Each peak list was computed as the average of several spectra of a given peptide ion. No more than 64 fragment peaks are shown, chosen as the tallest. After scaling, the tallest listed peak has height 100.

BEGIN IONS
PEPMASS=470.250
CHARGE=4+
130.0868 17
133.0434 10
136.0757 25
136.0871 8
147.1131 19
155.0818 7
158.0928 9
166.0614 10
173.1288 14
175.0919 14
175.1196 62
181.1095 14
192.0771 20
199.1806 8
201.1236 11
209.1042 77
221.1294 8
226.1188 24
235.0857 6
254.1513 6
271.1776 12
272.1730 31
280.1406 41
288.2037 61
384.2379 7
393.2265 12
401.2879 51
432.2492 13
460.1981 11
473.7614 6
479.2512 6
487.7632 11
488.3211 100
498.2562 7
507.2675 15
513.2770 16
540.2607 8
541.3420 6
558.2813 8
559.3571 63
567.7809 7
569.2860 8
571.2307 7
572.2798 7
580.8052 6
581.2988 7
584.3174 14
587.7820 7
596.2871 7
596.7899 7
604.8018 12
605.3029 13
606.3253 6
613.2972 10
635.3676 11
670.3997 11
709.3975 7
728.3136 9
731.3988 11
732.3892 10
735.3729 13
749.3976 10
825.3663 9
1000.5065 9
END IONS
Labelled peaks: 133.04 imm. C(cam), 158.09 y1-NH3, 173.13 internal SL-CO, 175.12 y1, 181.11 a2, 201.12 internal SL, 209.10 b2, 226.12 internal PQ, 271.18 y2-NH3, 280.14 b3, 288.20 y2, 393.23 b4, 401.29 y3, 479.25 b9-NH3^2+, 487.76 b9^2+, 488.32 y4, 507.27 b5, 541.34 y5-H2O, 559.36 y5, 567.78 b10^2+, 571.23 internal PQC(cam)GQ, 587.78 b11-NH3^2+, 596.29 b11^2+, 596.79 b11^2+ isotope, 635.37 b6, 731.40 b7-H2O, 732.39 b7-NH3, 749.40 b7
Possible identities:
1) AHALNKNPQC(cam)GQASLIR 0.99
Mods: carbamidomethylation on C10
Chemical formula: C78H132N28O24S
Intensity explained: 63%
Cleavages seen: 14 of 16
Order not shown by the fragments: A1-H2, P8-Q9

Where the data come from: Material from Escherichia coli was analysed. Which fragmentation method? HCD.